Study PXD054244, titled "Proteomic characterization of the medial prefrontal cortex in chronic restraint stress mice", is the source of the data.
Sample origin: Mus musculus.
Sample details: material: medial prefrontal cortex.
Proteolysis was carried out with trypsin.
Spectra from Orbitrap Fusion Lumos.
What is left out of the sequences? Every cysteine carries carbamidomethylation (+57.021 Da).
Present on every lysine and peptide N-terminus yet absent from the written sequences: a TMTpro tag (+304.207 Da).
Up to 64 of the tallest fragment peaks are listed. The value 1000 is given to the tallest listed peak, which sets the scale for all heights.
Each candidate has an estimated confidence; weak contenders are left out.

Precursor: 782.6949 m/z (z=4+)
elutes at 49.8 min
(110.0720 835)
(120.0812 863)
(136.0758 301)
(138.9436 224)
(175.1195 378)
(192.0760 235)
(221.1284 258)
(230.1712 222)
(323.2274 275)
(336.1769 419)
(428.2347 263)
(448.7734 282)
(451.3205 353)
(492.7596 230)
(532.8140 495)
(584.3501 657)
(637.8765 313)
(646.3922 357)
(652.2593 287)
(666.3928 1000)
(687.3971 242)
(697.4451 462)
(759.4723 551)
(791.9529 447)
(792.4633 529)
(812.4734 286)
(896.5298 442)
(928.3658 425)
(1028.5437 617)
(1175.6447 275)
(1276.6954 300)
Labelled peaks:
| m/z | ion |
|---|---|
| 110.0720 | imm H |
| 120.0812 | imm F |
| 175.1195 | y1 |
| 448.7734 | b6^2 |
| 532.8140 | b8^2 |
| 584.3501 | y5 |
| 637.8765 | b10^2 |
| 646.3922 | b4 |
| 666.3928 | b11^2 |
| 697.4451 | y6 |
| 759.4723 | b5 |
| 791.9529 | b14^2 |
| 812.4734 | y7 |
| 896.5298 | b6 |
| 1028.5437 | y9 |
Ranked matches:
  AQAALHPAPLGPPGVGLTFSEDIPALQR (90%)
Modified residues: only the fixed ones; Calculated mass: 3126.7151 Da; Share of listed intensity explained: 62%; Bonds covered: 12 of 27; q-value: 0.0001; Organism: Mus musculus; Observed mass: 3126.750 Da; Residues whose order the peaks leave open: A1-A4, P7-A8, P9-L10, P12-G14, V15-F19, S20-E21, P24-Q27